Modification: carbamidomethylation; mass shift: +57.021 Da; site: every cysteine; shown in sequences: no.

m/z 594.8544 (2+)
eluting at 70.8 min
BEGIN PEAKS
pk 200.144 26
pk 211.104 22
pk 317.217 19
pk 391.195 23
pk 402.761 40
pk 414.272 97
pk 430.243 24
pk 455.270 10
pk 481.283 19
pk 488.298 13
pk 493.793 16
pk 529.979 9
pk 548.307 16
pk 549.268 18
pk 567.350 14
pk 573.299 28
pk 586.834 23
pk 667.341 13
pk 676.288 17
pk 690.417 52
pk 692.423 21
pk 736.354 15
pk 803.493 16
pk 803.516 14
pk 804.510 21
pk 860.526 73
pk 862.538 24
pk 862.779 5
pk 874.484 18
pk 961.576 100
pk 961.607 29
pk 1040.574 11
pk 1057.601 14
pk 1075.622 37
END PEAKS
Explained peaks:
- b2-NH3, 211.104
- y3, 317.217
- y4, 414.272
- y9++, 481.283
- y6, 690.417
- y7, 803.493
- y8, 860.526
- y9, 961.576
- y10-H2O, 1057.601
- y10, 1075.622
Leading candidate: INTGIYIPGLK
Posterior probability: 99%
PTMs: none
Error: +2.4 ppm
Matched intensity: 50%
Cleavages seen: 7 of 10
Protein's organism: Flavobacterium johnsoniae
Neutral mass: 1187.694 Da
Residues whose order the peaks leave open: Y6-I7, G9-K11

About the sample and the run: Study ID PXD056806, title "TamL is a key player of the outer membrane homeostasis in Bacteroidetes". Species of origin: Flavobacterium johnsoniae. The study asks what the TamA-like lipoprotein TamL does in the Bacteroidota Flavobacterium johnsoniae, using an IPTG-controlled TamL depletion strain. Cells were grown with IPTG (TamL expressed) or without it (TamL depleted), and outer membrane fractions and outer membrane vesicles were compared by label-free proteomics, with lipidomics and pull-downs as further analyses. Conditions of this sample: medium: CYE medium. Protease: trypsin. Data acquired on timsTOF Pro.